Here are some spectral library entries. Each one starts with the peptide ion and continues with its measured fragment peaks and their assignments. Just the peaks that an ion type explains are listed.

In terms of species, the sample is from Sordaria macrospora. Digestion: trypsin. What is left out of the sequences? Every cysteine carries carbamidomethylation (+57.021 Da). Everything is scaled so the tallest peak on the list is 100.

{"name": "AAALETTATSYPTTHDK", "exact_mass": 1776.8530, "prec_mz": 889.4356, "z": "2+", "peaks": {"129.1024": [4, "y1-H2O"], "143.0813": [20, "b2"], "147.1126": [3, "y1"], "157.1335": [7, "int AL-CO"], "185.1284": [8, "int AL"], "214.1184": [66, "b3"], "243.1333": [11, "int LE"], "253.0934": [4, "int HD"], "256.1659": [3, "int AAL"], "262.1406": [7, "y2"], "299.2067": [16, "a4"], "314.1708": [10, "int ALE"], "327.2022": [15, "b4"], "344.1807": [4, "int LET"], "381.1843": [3, "y3-H2O"], "399.1976": [17, "y3"], "428.2517": [8, "a5"], "456.2471": [11, "b5"], "500.2465": [12, "y4"], "539.2830": [7, "b6-H2O"], "552.2404": [10, "int PTTHD"], "557.2898": [4, "b6"], "601.2911": [5, "y5"], "640.3315": [8, "b7-H2O"], "680.3348": [8, "y6-H2O"], "698.3462": [100, "y6"], "711.3676": [6, "b8-H2O"], "861.4093": [26, "y7"], "880.4233": [6, "parent-H2O^2"], "948.4408": [35, "y8"], "1049.4932": [63, "y9"], "1102.5164": [7, "y10-H2O"], "1120.5275": [55, "y10"], "1203.5602": [8, "y11-H2O"], "1221.5729": [53, "y11"], "1304.6084": [10, "y12-H2O"], "1322.6206": [75, "y12"], "1433.6635": [20, "y13-H2O"], "1451.6638": [48, "y13"]}}
P(correct): 99%

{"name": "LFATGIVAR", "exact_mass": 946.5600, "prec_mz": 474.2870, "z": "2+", "peaks": {"72.0814": [27, "Imm-V"], "74.0609": [6, "Imm-T"], "86.0968": [100, "Imm-L/I"], "120.0811": [62, "Imm-F"], "143.1179": [4, "int GI-CO"], "159.0765": [3, "int TG"], "171.1131": [4, "int GI"], "175.1191": [13, "y1"], "191.1177": [6, "int FA-CO"], "219.1129": [4, "int FA"], "233.1650": [70, "a2"], "261.1597": [31, "b2"], "327.2124": [2, "y3-H2O"], "328.1973": [2, "y3-NH3"], "332.1963": [4, "b3"], "335.2058": [3, "y7-H2O^2"], "341.2177": [12, "int GIVA"], "345.2253": [6, "y3"], "408.7380": [2, "y8-H2O^2"], "458.3078": [2, "y4"], "515.3298": [24, "y5"], "616.3768": [36, "y6"], "669.4077": [8, "y7-H2O"], "687.4133": [90, "y7"], "834.4806": [10, "y8"]}}
P(correct): 99%

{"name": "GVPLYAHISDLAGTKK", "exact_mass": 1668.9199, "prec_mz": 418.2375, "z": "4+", "peaks": {"129.1020": [100, "a2"], "130.0870": [5, "y1-NH3"], "136.0759": [7, "Imm-Y"], "147.1127": [7, "y1"], "157.0970": [13, "b2"], "183.1488": [29, "int PL-CO"], "209.1032": [4, "int AH"], "211.1437": [11, "int PL"], "223.1553": [3, "int HI-CO"], "230.1499": [3, "int TK"], "249.1584": [3, "int LY-CO"], "251.1498": [3, "int HI"], "252.6615": [2, "y5^2"], "257.1971": [2, "y2-H2O"], "269.1602": [3, "int GTK-H2O"], "275.2071": [5, "y2"], "277.1552": [2, "int LY"], "287.1706": [1, "int GTK"], "316.1501": [3, "int ISD"], "322.1865": [2, "int AHI"], "372.1657": [11, "int YAH"], "374.2069": [6, "int PLY"], "376.2560": [2, "y3"], "415.2656": [5, "y4-H2O"], "433.2761": [21, "y4"], "445.2466": [6, "int PLYA"], "453.2111": [2, "int HISD"], "485.2510": [5, "int LYAH"], "504.3134": [18, "y5"], "582.3018": [26, "int PLYAH"], "617.3969": [8, "y6"], "695.3914": [5, "int PLYAHI"], "708.8973": [2, "y13^2"], "732.4224": [6, "y7"], "819.4561": [31, "y8"], "932.5380": [12, "y9"], "1069.6047": [12, "y10"], "1140.6361": [5, "y11"], "1285.6815": [1, "y12-H2O"], "1303.6945": [9, "y12"]}}
P(correct): 99%

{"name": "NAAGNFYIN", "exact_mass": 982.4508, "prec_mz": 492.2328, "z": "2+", "peaks": {"86.0967": [68, "Imm-L/I"], "87.0558": [18, "a1"], "116.0348": [2, "y1-NH3"], "120.0810": [37, "Imm-F"], "133.0608": [100, "y1"], "136.0757": [49, "Imm-Y"], "158.0922": [10, "a2"], "186.0870": [10, "b2"], "229.1162": [6, "y2-NH3"], "243.1085": [4, "int AGN"], "246.1444": [16, "y2"], "249.1592": [7, "int YI-CO"], "257.1244": [3, "b3"], "277.1537": [2, "int YI"], "311.1387": [2, "int FY"], "314.1462": [2, "b4"], "319.1386": [7, "int GNF"], "390.1760": [4, "int AGNF"], "411.1617": [2, "b5-NH3"], "428.1890": [6, "b5"], "558.2271": [15, "b6-NH3"], "575.2552": [14, "b6"], "721.2899": [4, "b7-NH3"]}}
P(correct): 99%

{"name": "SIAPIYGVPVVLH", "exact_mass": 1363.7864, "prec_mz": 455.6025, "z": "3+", "peaks": {"110.0713": [23, "Imm-H"], "136.0755": [46, "Imm-Y"], "141.1027": [6, "int AP-CO"], "156.0765": [100, "y1"], "169.0972": [14, "int AP"], "169.1333": [36, "int VP-CO"], "173.1282": [78, "a2"], "183.1489": [41, "int PI-CO"], "197.1282": [46, "int VP"], "201.1232": [27, "b2"], "211.1436": [24, "int PI"], "221.0918": [4, "int YG"], "251.1497": [6, "y2-H2O"], "269.1606": [49, "y2"], "272.1593": [8, "b3"], "282.1812": [11, "int IAP"], "282.6782": [82, "y5^2"], "296.1967": [71, "int VPV"], "368.2285": [36, "y3"], "369.2126": [10, "b4"], "374.2074": [16, "int PIY"], "409.2801": [26, "int PVVL"], "431.2292": [16, "int PIYG"], "445.2433": [4, "int APIY"], "467.2980": [25, "y4"], "482.2959": [16, "b5"], "530.2975": [6, "int PIYGV"], "564.3498": [95, "y5"], "674.3862": [10, "a7"], "684.3708": [14, "b7-H2O"], "702.3823": [16, "b7"], "720.4338": [6, "y7"], "883.5038": [11, "y8"]}}
P(correct): 99%